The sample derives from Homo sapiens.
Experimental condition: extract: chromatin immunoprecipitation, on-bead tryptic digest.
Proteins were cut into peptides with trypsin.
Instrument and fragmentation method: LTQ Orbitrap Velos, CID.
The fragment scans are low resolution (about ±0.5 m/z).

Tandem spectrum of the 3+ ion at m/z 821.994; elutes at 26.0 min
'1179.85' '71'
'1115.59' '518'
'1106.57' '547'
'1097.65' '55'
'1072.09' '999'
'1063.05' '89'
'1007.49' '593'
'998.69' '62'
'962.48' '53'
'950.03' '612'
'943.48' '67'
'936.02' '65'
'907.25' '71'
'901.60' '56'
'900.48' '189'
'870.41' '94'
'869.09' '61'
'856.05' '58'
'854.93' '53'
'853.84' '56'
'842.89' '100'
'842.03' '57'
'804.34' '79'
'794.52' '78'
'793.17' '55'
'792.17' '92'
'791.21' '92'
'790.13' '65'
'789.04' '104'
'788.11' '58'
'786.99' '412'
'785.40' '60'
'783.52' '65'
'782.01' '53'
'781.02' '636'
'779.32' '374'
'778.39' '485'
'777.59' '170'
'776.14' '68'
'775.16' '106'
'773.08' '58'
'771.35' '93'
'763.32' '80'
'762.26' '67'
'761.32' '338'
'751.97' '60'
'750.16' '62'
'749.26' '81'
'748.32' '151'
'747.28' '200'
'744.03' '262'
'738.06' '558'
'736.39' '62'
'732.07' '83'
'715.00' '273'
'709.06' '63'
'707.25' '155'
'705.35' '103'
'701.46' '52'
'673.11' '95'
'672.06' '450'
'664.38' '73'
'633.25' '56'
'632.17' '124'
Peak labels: {"856.05": "y(15)++", "778.39": "b(13)++", "842.89": "b(14)++", "900.48": "b(15)++", "950.03": "b(16)++", "1007.49": "b(17)++", "1072.09": "b(18)++", "1115.59": "b(19)++", "786.99": "b(20)+++", "1063.05": "b(18)-H2O++", "1106.57": "b(19)-H2O++", "672.06": "b(17)+++ or b(11)++"}
What it could be:
* [Gln->pyro-Glu]-QQQEKEDAEHHPDEDVDESES | almost certain, 99%
Chemical formula: C98H142N28O47
Theoretical neutral mass: 2462.9582 Da
Share of listed intensity explained: 45%
Cleavages seen: 9 of 20
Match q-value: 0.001
Protein match: Crooked neck-like protein 1 (CRNKL1, Q9BZJ0)
Residues: 828-848
Observed mass: 2462.960 Da
Order not fixed by the main ion series: Q1-E6, D7-D13